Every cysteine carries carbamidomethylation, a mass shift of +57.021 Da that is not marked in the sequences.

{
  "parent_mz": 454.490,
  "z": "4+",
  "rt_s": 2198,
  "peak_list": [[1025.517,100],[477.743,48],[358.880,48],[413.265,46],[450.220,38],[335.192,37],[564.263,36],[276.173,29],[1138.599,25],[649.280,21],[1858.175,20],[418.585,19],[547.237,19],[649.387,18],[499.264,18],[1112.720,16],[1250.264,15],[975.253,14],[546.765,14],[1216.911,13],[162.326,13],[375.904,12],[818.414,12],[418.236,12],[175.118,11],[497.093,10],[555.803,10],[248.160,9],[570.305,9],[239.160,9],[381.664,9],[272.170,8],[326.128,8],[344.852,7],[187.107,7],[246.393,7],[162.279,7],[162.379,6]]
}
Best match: FKEINNAHAILNDSTK
Estimated probability: 0.99
Modifications: none; Intensity explained: 45%; Cleavages seen: 8 of 15; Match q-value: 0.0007; From protein: DnaJ homolog subfamily C member 5 (LOC113076448, A0A6P6N773); Residues: 58-73
Matched peaks: 248.160 is y2; 276.173 is b2; 335.192 is y3; 450.220 is y4; 477.743 is b8++; 547.237 is y5-NH3; 564.263 is y5; 1025.517 is b9; 1138.599 is b10

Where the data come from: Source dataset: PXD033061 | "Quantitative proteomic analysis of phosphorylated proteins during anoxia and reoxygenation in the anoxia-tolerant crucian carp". Sample organism: Carassius carassius. The protein sample was treated with trypsin for digestion. Acquired on Q Exactive.